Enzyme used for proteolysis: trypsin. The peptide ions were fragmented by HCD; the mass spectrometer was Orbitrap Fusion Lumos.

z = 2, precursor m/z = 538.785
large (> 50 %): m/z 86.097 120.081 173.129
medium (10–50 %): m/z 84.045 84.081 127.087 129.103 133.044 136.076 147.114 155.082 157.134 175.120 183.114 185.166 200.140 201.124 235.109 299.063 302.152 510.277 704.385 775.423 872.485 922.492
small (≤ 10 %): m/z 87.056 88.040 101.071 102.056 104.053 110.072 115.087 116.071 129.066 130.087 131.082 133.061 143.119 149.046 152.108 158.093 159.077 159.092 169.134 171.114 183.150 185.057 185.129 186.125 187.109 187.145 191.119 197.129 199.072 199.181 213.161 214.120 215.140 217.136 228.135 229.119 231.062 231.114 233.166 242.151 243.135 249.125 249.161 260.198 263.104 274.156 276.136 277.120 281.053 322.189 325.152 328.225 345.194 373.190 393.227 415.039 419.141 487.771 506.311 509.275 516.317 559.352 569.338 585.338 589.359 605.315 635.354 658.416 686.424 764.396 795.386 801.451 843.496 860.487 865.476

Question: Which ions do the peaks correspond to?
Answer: 84.045 = imm. E-H2O; 84.081 = imm. K-NH3; 86.097 = imm. L/I; 88.040 = imm. D; 102.056 = imm. E; 120.081 = imm. F; 127.087 = a2; 129.103 = y1-H2O; 130.087 = y1-NH3; 147.114 = y1; 155.082 = b2; 260.198 = y2; 274.156 = a3; 302.152 = b3; 345.194 = a4; 373.190 = b4; 510.277 = y9(2+); 589.359 = y5; 704.385 = y6; 775.423 = y7; 922.492 = y8

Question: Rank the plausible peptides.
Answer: {"GPFADESLLK": "99%"}

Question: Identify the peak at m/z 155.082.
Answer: Ion b2 is the peak at m/z 155.082: the first 2 residues (GP), charge 1+.

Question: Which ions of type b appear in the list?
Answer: b2, b3 and b4.